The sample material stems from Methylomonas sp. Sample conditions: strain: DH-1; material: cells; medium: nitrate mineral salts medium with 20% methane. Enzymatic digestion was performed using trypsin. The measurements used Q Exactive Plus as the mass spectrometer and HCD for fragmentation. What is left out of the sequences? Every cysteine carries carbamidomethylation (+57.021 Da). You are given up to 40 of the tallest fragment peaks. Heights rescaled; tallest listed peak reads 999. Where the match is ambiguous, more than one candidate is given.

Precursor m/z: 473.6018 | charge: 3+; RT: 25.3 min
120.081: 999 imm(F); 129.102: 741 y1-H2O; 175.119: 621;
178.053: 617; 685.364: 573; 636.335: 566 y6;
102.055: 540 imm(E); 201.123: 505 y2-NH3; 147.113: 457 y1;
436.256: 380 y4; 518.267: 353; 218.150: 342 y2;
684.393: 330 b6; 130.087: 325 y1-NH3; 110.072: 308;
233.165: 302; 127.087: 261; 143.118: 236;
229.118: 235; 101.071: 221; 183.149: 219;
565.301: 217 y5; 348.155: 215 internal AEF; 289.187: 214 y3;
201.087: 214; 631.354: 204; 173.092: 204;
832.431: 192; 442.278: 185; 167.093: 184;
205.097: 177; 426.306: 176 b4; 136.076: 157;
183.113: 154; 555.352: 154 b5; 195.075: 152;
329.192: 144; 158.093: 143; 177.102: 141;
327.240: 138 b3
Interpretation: KVVVEEVAEFAAK
Match confidence: 99%
Modifications: none; Monoisotopic mass: 1417.7817 Da; Precursor mass error: +1.3 ppm; Explained intensity: 50%; Cleavages seen: 10 of 12; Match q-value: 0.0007; Observed mass: 1417.784 Da